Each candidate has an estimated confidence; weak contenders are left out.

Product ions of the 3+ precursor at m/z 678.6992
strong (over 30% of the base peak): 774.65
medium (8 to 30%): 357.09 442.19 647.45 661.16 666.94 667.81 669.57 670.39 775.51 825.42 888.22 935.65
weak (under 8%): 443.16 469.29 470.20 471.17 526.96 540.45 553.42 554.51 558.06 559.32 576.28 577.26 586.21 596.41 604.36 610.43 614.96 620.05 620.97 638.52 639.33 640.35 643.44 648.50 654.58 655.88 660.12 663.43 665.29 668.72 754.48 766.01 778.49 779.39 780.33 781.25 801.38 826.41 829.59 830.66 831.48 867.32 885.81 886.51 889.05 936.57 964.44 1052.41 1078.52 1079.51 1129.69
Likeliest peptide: QMNIPVIADGGIANSGHIVK (0.99)
Modifications: none
Elemental formula: C88H148N26O27S
Precursor mass error: +1.5 ppm
Explained intensity: 38%
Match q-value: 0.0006
From protein: Inosine-5'-monophosphate dehydrogenase (KP509_29G073900, A0A8T2RA39)
Position in protein: 348-367
Protein's organism: Ceratopteris richardii
Order taken from the database: Q1-M2, N3-I4, P5-D9, G10-I12, N14-S15, G16-K20
Peak labels:
m/z 357.09: b3-NH3
m/z 526.96: y11^2+
m/z 553.42: y5
m/z 665.29: b6-H2O
m/z 754.48: y7
m/z 774.65: y16^2+
m/z 825.42: y8
m/z 826.41: y8 13C
m/z 888.22: y18^2+
m/z 935.65: b19-H2O^2+

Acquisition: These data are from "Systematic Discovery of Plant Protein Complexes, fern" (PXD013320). The sample derives from Ceratopteris richardii. The sample: run type: fraction series; material: frond extract; extract: native extract, size exclusion chromatography. The protease here was trypsin. Measured on Orbitrap Fusion. Low-resolution MS/MS; allow 0.5 m/z on fragment masses.